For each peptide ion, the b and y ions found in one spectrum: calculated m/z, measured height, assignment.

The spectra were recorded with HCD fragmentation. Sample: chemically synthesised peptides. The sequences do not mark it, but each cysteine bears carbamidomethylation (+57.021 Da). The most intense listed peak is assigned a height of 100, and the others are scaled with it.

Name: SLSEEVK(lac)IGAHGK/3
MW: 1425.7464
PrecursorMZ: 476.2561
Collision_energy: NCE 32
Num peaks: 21
147.113 58 y1
201.123 95 b2
204.134 33 y2
288.155 5 b3
341.193 48 y3
391.730 1 y7++
412.230 26 y4
441.264 5 y8++
469.252 100 y5
505.785 9 y9++
546.241 5 b5
570.306 6 y10++
582.336 76 y6
613.822 50 y11++
645.309 42 b6
670.364 5 y12++
782.452 54 y7
845.425 1 b7
881.520 23 y8
1010.563 16 y9
1223.627 2 b11

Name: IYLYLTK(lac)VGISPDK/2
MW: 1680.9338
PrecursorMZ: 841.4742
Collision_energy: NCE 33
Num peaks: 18
147.113 6 y1
262.140 6 y2
277.155 100 b2
359.193 33 y3
390.239 29 b3
446.225 47 y4
458.261 4 y8++
553.302 6 b4
559.309 6 y5
616.330 36 y6
715.398 29 y7
915.515 20 y8
967.550 1 b7
1016.562 44 y9
1129.646 37 y10
1292.710 37 y11
1405.794 21 y12
1568.857 4 y13

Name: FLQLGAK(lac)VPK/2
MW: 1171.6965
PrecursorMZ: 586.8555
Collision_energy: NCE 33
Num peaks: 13
147.113 18 y1
244.166 96 y2
261.160 49 b2
343.234 21 y3
389.218 47 b3
502.302 4 b4
543.350 13 y4
614.387 11 y5
671.409 100 y6
784.493 63 y7
830.477 4 b7
912.551 40 y8
1025.635 4 y9

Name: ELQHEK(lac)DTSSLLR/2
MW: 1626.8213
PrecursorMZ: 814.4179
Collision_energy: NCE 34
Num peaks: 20
175.119 41 y1
243.134 7 b2
288.203 8 y2
371.193 10 b3
401.287 4 y3
488.319 8 y4
508.251 11 b4
575.351 8 y5
629.325 70 y10++
637.294 15 b5
676.399 52 y6
693.355 7 y11++
749.897 4 y12++
791.426 43 y7
837.410 13 b6
952.437 8 b7
991.542 72 y8
1120.584 100 y9
1257.643 60 y10
1385.702 6 y11

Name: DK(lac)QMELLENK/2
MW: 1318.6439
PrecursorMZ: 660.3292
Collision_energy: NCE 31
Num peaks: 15
147.113 100 y1
261.156 41 y2
316.150 44 b2
390.198 27 y3
444.209 25 b3
465.734 2 b7++
502.758 1 y8++
503.282 28 y4
530.255 3 b8++
616.366 29 y5
704.292 5 b5
745.409 19 y6
817.376 3 b6
876.450 38 y7
1004.508 28 y8